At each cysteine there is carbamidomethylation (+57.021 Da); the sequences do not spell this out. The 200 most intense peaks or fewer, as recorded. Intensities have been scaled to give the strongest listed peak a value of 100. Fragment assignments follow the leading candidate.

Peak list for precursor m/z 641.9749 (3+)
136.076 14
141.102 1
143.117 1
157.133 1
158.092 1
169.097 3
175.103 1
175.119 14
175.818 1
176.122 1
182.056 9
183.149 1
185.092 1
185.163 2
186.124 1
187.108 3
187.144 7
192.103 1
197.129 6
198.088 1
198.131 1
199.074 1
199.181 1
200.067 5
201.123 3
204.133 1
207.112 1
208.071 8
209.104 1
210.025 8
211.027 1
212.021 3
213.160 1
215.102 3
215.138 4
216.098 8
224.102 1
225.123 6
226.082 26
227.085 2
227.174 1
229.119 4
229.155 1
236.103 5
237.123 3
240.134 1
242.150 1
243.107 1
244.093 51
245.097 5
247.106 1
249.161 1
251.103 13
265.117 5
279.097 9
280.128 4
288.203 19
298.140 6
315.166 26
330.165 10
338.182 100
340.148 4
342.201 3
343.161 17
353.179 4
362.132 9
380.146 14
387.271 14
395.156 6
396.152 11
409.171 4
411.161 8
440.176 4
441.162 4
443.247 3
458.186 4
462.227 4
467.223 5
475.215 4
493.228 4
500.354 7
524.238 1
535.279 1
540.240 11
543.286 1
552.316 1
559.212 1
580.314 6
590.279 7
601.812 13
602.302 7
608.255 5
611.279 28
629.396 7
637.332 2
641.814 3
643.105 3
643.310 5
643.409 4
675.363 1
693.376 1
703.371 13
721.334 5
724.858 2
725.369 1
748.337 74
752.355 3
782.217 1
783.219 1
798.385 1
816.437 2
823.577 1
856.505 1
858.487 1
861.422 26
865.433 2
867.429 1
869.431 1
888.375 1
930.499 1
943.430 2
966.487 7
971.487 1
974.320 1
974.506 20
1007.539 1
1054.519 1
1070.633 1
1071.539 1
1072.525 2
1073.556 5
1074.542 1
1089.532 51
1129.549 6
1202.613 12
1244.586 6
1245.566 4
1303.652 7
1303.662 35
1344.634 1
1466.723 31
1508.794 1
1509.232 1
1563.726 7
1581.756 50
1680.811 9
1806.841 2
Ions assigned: y1 +R at 175.119 | y2 +Y at 338.182 | y4 +SD at 540.240 | y5 +A at 611.279 | y6 +H at 748.337 | y7 +L at 861.422 | y8 +L at 974.506 | y9 +D at 1089.532 | y10 +I at 1202.613 | y10(2+) at 601.812 | y11 +T at 1303.662 | y12 +Y at 1466.723 | y13 +D at 1581.756 | y14 +V at 1680.811 | b2 +[Formyl]-TN at 244.093 | b3 +V at 343.161 | b4 +D at 458.186 | y1-NH3 at 158.092 | y12-H2O(2+) at 724.858 | b2-H2O at 226.082 | b4-H2O at 440.176 | b4-NH3 at 441.162 | a2 at 216.098 | a3 at 315.166 | internal-VD-CO at 187.108 | internal-TI-CO at 187.144 | internal-TI-H2O at 197.129 | internal-LL-CO at 199.181 | internal-ID-CO at 201.123 | internal-HA at 209.104 | internal-VD at 215.102 | internal-TI at 215.138 | internal-LL at 227.174 | internal-ID at 229.119 | internal-YT-CO at 237.123 | internal-YT-H2O at 247.106 | internal-DY-CO at 251.103 | internal-YT at 265.117 | internal-DY at 279.097 | internal-TID at 330.165 | internal-IDL at 342.201 | internal-DYT-H2O at 362.132 | internal-DYT at 380.146 | internal-HASD at 411.161 | internal-TIDL at 443.247 | internal-DYTI at 493.228 | immonium Y at 136.076 | y1 M+1 at 176.122 | internal-TI-H2O M+1 at 198.131 | b2-H2O M+1 at 227.085 | b2 M+1 at 245.097
First choice: [Formyl]-TNVDYTIDLLHASDYR - 80% or T[Formyl]NVDYTIDLLHASDYR - 10%

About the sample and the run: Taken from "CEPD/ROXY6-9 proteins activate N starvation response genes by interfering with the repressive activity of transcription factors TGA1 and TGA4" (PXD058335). Organism of origin: Arabidopsis thaliana. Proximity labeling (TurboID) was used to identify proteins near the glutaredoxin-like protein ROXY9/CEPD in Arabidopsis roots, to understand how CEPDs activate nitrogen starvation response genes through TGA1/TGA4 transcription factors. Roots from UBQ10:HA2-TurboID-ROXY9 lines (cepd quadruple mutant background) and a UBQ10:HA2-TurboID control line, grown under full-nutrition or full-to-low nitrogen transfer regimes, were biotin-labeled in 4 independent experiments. Conditions of this sample: strain: Col-0; material: root; treatment: biotin 150 µM, 1 h; extract: streptavidin pull-down of biotinylated proteins. Proteolysis: trypsin. Data were collected on Q Exactive HF. Processing: isotope clusters collapsed and converted to charge 1; other peaks left as measured.